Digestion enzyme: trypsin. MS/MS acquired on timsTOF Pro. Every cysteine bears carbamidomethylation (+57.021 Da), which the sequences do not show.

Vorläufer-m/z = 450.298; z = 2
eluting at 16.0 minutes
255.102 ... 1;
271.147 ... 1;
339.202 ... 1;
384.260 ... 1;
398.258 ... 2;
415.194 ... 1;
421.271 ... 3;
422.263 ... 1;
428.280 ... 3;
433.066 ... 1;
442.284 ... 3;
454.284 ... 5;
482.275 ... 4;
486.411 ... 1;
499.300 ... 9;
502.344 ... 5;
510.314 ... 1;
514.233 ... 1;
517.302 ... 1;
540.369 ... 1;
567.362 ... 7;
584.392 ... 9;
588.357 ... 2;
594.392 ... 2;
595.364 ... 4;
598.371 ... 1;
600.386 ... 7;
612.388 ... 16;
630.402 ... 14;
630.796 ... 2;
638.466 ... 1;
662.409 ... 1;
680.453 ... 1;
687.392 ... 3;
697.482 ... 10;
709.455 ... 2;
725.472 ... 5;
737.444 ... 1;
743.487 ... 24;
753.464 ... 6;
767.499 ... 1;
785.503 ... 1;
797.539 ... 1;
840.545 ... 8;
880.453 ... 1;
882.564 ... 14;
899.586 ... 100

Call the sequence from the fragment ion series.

With a charge of 2+, the precursor at m/z 450.298 amounts to 898.581 Da as a neutral molecule.

For the y series, read from the C-terminus and start from water plus a proton (19.018):
y 502.344: +483.326 = a gap of unknown composition
y 630.402: +128.058 = Q
y 743.487: +113.085 = L/I
The gap from the last y ion to the whole peptide (MH+) is 156.10, which corresponds to R

The b-ion series, read from the N-terminus, with a start of 1.007 (one proton):
b 398.258: +397.251 = a gap of unknown composition
b 499.300: +101.042 = T
b 612.388: +113.088 = L/I
b 725.472: +113.084 = L/I
What remains between the final b ion and the whole peptide (MH+, less water)? 156.11 = R

Sequence matched: RLQTLLR (theoretical mass 898.571 Da). The mass differences alone cannot distinguish L from I.

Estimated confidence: 99%
Identified fragments:
y4 502.344
y5 630.402
y6 743.487
b3 398.258
b4 499.300
b5 612.388
b6 725.472
y3-NH3 384.260
b4-NH3 482.275
b5-NH3 595.364
a5 584.392
a6 697.482
parent 899.586